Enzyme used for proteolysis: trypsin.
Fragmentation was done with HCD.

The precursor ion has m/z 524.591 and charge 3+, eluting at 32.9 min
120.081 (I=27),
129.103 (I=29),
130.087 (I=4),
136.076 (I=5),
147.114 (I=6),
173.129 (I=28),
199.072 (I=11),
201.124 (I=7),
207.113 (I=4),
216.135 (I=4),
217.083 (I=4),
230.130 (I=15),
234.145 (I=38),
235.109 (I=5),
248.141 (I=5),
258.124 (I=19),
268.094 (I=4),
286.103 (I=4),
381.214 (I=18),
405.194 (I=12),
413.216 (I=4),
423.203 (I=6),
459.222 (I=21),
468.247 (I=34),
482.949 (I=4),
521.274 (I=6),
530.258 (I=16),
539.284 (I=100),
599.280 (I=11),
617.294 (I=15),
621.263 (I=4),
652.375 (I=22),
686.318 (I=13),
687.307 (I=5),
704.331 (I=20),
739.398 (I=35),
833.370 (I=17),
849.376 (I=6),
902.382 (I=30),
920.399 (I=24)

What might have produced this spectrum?
* KTNDASSESIASFSK [0.99]

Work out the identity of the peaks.
y5	539.28
y2	234.15
y7	739.40
y4	468.25
b9-H2O	902.38
y1-H2O	129.10
internal-SI-CO	173.13
imm. F	120.08
b9	920.40
y6	652.38
b4	459.22
b7	704.33
y3	381.21
b8	833.37
b5	530.26
b6	617.29
b7-H2O	686.32
internal-SE-H2O	199.07
b6-H2O	599.28
internal-SI	201.12
y5-H2O	521.27
y1	147.11
internal-SF	235.11
b7-NH3	687.31
y2-H2O	216.14
internal-SF-CO	207.11
y1-NH3	130.09
internal-SE	217.08

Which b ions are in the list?
b4, b5, b6, b7, b8 and b9.

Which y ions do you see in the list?
y1, y2, y3, y4, y5, y6 and y7.

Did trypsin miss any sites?
1 missed, following K1.

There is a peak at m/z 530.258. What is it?
Peak at m/z 530.258, assigned b5: the first 5 residues (KTNDA), charge 1+.